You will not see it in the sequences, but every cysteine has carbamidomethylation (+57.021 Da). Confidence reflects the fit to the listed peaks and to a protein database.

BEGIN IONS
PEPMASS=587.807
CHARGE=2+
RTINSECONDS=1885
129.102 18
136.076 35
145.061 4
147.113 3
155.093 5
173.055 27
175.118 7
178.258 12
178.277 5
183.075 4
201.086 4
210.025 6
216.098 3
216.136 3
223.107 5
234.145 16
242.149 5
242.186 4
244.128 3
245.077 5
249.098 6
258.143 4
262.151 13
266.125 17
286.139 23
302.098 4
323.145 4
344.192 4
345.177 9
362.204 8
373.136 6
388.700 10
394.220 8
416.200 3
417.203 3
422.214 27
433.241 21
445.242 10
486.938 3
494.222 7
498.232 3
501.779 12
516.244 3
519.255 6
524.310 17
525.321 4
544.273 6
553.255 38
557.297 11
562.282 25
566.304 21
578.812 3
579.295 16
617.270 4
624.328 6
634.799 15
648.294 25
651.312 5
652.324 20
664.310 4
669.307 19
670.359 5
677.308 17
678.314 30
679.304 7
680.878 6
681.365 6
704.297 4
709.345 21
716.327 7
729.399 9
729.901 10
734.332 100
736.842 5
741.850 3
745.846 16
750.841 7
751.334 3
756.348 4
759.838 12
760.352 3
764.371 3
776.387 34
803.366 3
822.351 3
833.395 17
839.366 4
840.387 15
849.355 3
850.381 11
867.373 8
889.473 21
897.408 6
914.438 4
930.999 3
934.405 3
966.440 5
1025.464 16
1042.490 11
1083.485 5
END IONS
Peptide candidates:
1) [Carbamyl]-EILKEQESR | high
Mods: carbamylation on the N-terminus
Chemical formula: C48H83N15O19
Theoretical neutral mass: 1173.5990 Da
Bond coverage: 7 of 8
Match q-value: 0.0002
Precursor neutral mass: 1173.599 Da
Interpreted peaks:
776.387 y6+
173.055 b1+
648.294 y5+
286.139 b2+
889.473 y7+
579.295 p-NH3++
262.151 y2+
501.779 y8++
445.242 y7++
388.700 y6++
175.118 y1+
519.255 y4+
145.061 a1+
258.143 a2+

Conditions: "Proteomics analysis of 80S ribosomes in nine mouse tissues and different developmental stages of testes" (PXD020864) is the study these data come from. The sample comes from Mus musculus. 80S monosomes isolated; proteins extracted in urea buffer, trypsin digested, desalted on tC18 Sep-Pak; nanoLC (Easy-nLC 1200, PepMap C18 trap and 25 cm analytical column) coupled to Orbitrap Fusion Lumos. Sample details: material: brain; time: adult; extract: 80S ribosome (monosome) proteins. Cleavage enzyme: trypsin. How were the spectra acquired? On Orbitrap Fusion Lumos, using HCD.